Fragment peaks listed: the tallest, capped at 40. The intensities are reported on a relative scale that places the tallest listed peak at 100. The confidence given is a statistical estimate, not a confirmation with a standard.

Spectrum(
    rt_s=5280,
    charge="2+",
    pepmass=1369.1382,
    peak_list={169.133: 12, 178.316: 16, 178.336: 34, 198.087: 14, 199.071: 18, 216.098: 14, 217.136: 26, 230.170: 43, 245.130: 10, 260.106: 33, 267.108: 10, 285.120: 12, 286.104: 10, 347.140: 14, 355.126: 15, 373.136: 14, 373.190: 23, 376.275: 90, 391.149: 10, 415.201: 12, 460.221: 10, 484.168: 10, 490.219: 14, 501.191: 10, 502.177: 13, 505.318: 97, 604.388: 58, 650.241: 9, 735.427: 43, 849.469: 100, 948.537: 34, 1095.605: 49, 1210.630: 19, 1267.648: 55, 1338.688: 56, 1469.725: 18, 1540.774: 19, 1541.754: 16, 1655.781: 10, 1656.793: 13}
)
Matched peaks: int. QS-H2O at 198.09, int. QS at 216.10, a2 at 217.14, intact tag at 230.17, b2 at 245.13, int. MQ at 260.11, int. MQS at 347.14, b3 at 373.19, y1 at 376.28, b4 at 460.22, y2 at 505.32, y3 at 604.39, y4 at 735.43, y5 at 849.47, y6 at 948.54, y7 at 1095.61, y8 at 1210.63, y9 at 1267.65, y10 at 1338.69, y11 at 1469.73, y12 at 1540.77, y13 at 1655.78, y13 M+1 at 1656.79
Candidate sequences: {"IMQSSSEVGYDAMAGDFVNMVEK(+229.16)": 0.99}
PTMs: a TMT 6/10/11-plex tag on K23; Calculated mass: 2736.2648 Da; Precursor error: -1.1 ppm; Explained intensity: 78%; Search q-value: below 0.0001; Protein match: 60 kDa heat shock protein, mitochondrial (HSPD1, P10809); Position in protein: 494-516; Taxon: Homo sapiens; Precursor neutral mass: 2736.262 Da; Order not shown by the fragments: I1-M2, S5-Y10

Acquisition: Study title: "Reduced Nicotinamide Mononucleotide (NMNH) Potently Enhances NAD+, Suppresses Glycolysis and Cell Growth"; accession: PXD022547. Biological source: Homo sapiens. Conditions of this sample: material: cultured cells. Digestion enzyme: trypsin. Fragmentation: HCD; instrument: Orbitrap Fusion Lumos.